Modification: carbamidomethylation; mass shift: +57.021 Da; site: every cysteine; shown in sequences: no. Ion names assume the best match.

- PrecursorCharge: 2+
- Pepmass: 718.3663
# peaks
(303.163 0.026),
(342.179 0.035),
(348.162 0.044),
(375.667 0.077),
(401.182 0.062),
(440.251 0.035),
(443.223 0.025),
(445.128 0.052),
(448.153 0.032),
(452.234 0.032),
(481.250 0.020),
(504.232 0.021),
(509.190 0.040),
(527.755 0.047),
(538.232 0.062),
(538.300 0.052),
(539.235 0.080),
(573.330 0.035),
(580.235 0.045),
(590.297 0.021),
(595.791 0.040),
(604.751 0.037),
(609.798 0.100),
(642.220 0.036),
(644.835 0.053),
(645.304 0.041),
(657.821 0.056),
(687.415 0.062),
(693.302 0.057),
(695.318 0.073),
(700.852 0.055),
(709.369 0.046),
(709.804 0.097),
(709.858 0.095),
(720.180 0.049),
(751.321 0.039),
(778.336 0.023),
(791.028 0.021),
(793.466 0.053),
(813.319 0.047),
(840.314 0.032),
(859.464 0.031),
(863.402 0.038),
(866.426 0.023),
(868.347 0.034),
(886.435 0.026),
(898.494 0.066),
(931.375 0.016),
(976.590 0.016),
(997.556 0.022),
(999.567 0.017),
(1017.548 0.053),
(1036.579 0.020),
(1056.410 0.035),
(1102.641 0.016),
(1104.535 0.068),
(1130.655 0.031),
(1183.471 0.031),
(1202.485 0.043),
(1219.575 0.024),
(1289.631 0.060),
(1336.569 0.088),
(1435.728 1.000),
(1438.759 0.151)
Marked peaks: 573.330 y5 | 898.494 y8 +PDL | 401.182 b3 +RED | 538.232 b4 +H | 375.667 b6²⁺ +PD | 863.402 b7 +L | 1104.535 b9 +IQ | 609.798 b10²⁺ +N | 1289.631 b11 +A | 645.304 b11²⁺ | 443.223 y4-NH3 | 1017.548 y9-H2O | 709.369 precursor-H2O²⁺ | 709.858 precursor-NH3²⁺ | 1435.728 precursor
ID: REDHPDLIQNAK (0.99)
Modifications: none
Elemental formula: C60H98N20O21
Share of listed intensity explained: 47%
Cleavages seen: 7 of 11
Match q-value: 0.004
Protein: Nucleolar transcription factor 1 (Ubtf, P25976)
Species: Mus musculus
Neutral mass: 1434.718 Da
Termini: one end was not made by the enzyme
Residues whose order the peaks leave open: R1-D3, P5-D6, I8-Q9

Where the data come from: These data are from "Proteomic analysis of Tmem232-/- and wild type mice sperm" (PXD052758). The biological material was derived from Mus musculus. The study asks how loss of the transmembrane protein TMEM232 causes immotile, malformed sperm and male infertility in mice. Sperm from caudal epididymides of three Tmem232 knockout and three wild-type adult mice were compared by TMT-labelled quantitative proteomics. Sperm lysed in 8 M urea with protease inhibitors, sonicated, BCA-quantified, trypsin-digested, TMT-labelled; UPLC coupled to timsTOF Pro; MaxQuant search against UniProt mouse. Sample conditions: material: sperm from caudal epididymis; time: 8 weeks old; multiplexed genotypes: Tmem232 knockout and wild type. Digestion of the proteins employed trypsin. The instrument was timsTOF Pro. Note that fragments of known charge are reported as if singly charged.